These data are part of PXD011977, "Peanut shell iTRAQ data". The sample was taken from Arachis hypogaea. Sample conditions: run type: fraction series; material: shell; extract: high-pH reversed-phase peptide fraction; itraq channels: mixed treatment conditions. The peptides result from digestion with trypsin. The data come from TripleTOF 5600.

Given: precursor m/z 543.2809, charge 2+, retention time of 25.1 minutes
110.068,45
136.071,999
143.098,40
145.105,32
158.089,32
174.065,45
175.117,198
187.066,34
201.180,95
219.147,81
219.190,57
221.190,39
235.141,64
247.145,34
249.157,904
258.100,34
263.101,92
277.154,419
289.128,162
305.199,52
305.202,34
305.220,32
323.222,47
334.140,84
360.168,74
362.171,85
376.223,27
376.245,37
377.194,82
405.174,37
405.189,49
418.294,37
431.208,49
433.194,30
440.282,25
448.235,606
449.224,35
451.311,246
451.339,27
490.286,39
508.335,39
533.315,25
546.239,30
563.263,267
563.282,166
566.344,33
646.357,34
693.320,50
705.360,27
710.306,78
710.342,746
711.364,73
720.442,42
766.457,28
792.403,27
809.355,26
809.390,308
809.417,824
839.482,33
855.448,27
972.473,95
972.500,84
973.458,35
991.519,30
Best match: LYVFDAAMR 99%
Formula: C50H76N12O13S
Calculated mass: 1084.5376 Da
Intensity explained: 52%
Neutral mass: 1084.547 Da
What each peak is: y1 = 175.117, internal-VF = 247.145, a2 = 249.157, internal-FD = 263.101, b2 = 277.154, y2-NH3 = 289.128, internal-FDA = 334.140, y3-NH3 = 360.168, internal-VFD = 362.171, b3 = 376.223, y3 = 377.194, internal-FDAA = 405.174, y4-NH3 = 431.208, y4 = 448.235, y5-NH3 = 546.239, y5 = 563.263, y6 = 710.342, y7 = 809.390, y8 = 972.473